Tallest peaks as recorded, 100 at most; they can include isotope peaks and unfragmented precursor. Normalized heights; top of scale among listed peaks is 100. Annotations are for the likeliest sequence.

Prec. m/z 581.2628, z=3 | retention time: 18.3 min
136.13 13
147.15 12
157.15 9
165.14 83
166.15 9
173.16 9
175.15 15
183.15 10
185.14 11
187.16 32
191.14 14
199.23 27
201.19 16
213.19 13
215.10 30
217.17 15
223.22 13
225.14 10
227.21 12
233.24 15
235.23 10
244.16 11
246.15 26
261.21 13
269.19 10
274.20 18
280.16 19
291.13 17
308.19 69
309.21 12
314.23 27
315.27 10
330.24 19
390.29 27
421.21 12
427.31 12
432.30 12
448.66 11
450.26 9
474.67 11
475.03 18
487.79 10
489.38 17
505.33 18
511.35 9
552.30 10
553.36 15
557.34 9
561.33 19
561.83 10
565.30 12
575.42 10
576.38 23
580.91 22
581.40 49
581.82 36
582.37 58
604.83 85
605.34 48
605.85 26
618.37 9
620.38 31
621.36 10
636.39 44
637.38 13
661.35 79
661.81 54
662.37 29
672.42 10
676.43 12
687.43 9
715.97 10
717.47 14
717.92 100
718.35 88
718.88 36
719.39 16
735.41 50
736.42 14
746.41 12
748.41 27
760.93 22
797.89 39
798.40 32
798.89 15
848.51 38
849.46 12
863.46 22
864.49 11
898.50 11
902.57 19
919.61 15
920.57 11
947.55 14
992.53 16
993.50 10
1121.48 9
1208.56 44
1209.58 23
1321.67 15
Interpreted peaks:
175.15	y1 +R
390.29	y3 +QS
505.33	y4 +D
620.38	y5 +D
748.41	y6 +K
863.46	y7 +D
432.30	y7^2
992.53	y8 +E
1121.48	y9 +E
561.33	y9^2
1208.56	y10 +S
604.83	y10^2
1321.67	y11 +L
661.35	y11^2
717.92	y12^2 +I
797.89	y13^2 +C(cam)
308.19	b2 +FC(cam)
421.21	b3 +I
157.15	y1-H2O
280.16	a2
575.42	parent-H2O^3
864.49	y7 isotope
993.50	y8 isotope
1209.58	y10 isotope
Match: FC(cam)ILSEEDKDDQSR
Est. probability: 99%
Precursor mass error: +2.3 ppm
Share of listed intensity explained: 32%
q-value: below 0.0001
Protein match: Inositol monophosphatase (Nmar_0024, A9A515)
Position in protein: 66-79

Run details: Source organism: Nitrosopumilus maritimus SCM1. Conditions of this sample: strain: SCM1; material: whole cells; medium: trace metal clean medium with 1 mM ammonia. Protease used: trypsin. MS used: Orbitrap Fusion. Fragment tolerance: 0.5 m/z.